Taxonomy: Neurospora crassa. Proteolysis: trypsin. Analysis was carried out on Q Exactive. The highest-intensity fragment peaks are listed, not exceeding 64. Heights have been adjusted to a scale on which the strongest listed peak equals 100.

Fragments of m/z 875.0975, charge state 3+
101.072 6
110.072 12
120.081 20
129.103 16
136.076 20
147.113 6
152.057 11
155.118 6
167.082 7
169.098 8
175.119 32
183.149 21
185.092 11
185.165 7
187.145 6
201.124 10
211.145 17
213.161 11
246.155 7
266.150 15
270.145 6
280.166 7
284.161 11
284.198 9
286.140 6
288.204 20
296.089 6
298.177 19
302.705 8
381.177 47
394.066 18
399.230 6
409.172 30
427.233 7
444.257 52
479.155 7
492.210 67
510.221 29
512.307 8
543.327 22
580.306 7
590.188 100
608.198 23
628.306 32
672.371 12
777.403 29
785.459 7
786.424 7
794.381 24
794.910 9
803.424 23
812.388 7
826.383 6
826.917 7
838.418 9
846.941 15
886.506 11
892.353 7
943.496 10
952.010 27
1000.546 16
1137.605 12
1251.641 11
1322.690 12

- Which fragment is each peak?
  y1 = 175.119, y4 = 444.257, y5 = 543.327, y6 = 672.371, y7 = 785.459, y8 = 886.506, y9 = 1000.546, y10 = 1137.605, y11 = 1251.641, y12 = 1322.690, y15 2+ = 803.424, y16 2+ = 846.941, y18 2+ = 952.010, b3 = 394.066, b5 = 608.198, y4-NH3 = 427.233, y15-NH3 2+ = 794.910, y18-NH3 2+ = 943.496, b3-H3PO4 = 296.089, b4-H3PO4 = 409.172, b5-H3PO4 = 510.221, b5-H2O = 590.188, SP-H2O internal = 167.082, PA internal = 169.098, IP-CO internal = 183.149, SP internal = 185.092, LS internal = 201.124, IP internal = 211.145, PSV-H2O internal = 266.150, PAT internal = 270.145, PLS-H2O internal = 280.166, PSV internal = 284.161, PLS internal = 298.177, Q immonium = 101.072, H immonium = 110.072

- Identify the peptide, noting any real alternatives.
  [-17.0265]-QDS[+79.9663]LTIPLSPSVANHNTIEVPATR (almost certain)

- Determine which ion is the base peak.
  At m/z 590.188 the ion is b5-H2O, which denotes the first 5 residues (QDSLT), charge 1+ after loss of water.